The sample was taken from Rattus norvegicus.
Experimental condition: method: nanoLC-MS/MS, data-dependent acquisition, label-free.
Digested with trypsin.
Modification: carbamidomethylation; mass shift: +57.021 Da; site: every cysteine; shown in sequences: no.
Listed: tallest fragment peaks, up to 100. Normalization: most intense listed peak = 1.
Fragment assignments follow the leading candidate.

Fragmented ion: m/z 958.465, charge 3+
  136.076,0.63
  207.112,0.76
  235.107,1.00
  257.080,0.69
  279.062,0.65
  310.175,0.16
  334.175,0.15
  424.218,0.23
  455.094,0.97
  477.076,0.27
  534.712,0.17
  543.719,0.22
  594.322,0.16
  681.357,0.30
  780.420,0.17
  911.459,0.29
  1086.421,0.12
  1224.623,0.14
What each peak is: 136.076 is immonium Y, 207.112 is a2, 235.107 is b2, 310.175 is y2, 334.175 is b3, 424.218 is y3, 594.322 is y5, 681.357 is y6, 780.420 is y7, 911.459 is y8, 1224.623 is y11
Proposed peptide: AYVPDDDRTESSTLVAEIMVSGLNYK, 90%
Monoisotopic mass: 2872.3801 Da; Intensity explained: 56%; Backbone bonds with an ion: 9 of 25; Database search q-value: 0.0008; Protein match: Pro-epidermal growth factor (Egf, Q6P6T8); Protein positions: 810-835; Taxon: Rattus norvegicus; Neutral mass: 2872.373 Da